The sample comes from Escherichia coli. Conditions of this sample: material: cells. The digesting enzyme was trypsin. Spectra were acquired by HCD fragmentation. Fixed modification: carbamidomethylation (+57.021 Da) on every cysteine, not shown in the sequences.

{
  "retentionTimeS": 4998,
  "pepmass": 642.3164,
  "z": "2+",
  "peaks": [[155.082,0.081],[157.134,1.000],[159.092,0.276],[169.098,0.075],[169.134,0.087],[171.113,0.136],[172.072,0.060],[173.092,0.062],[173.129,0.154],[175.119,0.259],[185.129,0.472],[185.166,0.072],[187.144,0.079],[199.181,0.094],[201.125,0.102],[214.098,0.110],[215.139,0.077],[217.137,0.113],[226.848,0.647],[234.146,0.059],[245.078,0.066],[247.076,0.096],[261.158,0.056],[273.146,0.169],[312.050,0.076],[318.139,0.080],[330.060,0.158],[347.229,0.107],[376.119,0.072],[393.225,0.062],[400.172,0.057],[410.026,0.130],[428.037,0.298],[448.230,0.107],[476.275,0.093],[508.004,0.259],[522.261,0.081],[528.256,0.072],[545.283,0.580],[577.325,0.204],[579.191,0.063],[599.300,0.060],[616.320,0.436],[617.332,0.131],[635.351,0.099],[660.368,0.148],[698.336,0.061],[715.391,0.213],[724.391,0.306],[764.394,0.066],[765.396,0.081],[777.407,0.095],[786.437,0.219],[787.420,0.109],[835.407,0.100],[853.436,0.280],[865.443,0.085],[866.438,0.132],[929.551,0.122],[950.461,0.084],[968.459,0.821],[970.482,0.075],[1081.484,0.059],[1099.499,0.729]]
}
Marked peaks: y3 (347.229) | y4 (476.275) | y5 (577.325) | y6 (724.391) | y7 (853.436) | y8 (968.459) | y9 (1099.499) | b2 (185.129) | y7-H2O (835.407) | y8-H2O (950.461) | y9-H2O (1081.484) | a2 (157.134) | internal MDE (376.119)
Likeliest peptide: ALMDEFTETVK
P(correct): 99%
Modifications: none
Calculated monoisotopic mass: 1282.6115 Da
Share of listed intensity explained: 38%
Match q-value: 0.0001
Precursor neutral mass: 1282.618 Da